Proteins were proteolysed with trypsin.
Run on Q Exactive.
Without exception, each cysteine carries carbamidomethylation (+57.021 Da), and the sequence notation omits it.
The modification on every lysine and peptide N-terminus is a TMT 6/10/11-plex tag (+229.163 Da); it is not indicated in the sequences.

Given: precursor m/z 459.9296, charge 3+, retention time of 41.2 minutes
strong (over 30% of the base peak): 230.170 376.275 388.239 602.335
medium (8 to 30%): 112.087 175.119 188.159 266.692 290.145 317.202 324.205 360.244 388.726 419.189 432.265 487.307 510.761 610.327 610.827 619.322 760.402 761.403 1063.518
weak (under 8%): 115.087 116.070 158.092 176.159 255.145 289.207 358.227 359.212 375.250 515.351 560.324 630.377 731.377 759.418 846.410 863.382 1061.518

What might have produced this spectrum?
SAVDEDRK, 99%

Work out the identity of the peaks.
112.087 = R-NH3 immonium; 230.170 = tag ion; 266.692 = y2 2+; 289.207 = a1; 317.202 = b1; 324.205 = y3 2+; 360.244 = a2; 376.275 = y1; 388.239 = b2; 388.726 = y4 2+; 487.307 = b3; 515.351 = y2-NH3; 602.335 = b4; 630.377 = y3-NH3; 731.377 = b5; 759.418 = y4-NH3; 846.410 = b6

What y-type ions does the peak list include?
y1, y2, y3 and y4.

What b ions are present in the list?
b1, b2, b3, b4, b5 and b6.